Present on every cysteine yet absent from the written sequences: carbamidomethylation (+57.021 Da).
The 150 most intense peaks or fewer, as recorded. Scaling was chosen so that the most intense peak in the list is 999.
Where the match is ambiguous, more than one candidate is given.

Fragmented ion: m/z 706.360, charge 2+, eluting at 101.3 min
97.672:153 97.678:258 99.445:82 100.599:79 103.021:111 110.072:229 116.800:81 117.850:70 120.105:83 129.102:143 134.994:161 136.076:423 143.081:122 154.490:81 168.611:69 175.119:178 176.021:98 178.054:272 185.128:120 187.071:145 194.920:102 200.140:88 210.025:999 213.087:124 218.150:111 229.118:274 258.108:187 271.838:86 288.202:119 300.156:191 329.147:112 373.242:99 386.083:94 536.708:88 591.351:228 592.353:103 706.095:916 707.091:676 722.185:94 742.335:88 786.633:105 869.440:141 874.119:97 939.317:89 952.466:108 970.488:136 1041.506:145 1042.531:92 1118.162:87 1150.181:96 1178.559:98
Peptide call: LDAAATYDPLYAK
Estimated confidence: 99%
Elemental formula: C65H98N14O21; Intensity explained: 24%; Bonds covered: 6 of 12; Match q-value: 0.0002; From protein: Trichohyalin (LtaPh_2210000, A0A640KG94); Residues the ladder does not order: L1-D2, Y7-D8, P9-Y11, A12-K13
Fragment ions: 129.10 = y1-H2O | 136.08 = imm Y | 200.14 = y2-H2O | 218.15 = y2 | 229.12 = b2 | 258.11 = DAA internal | 300.16 = b3 | 329.15 = DAAA internal | 591.35 = y5 | 592.35 = y5 13C | 869.44 = y7 | 970.49 = y8

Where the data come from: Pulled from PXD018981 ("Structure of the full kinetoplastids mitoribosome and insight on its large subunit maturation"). Organisms in this study: Leishmania tarentolae and Trypanosoma cruzi cruzi. The protease used was trypsin. Spectra were acquired by HCD fragmentation; the instrument was Q Exactive.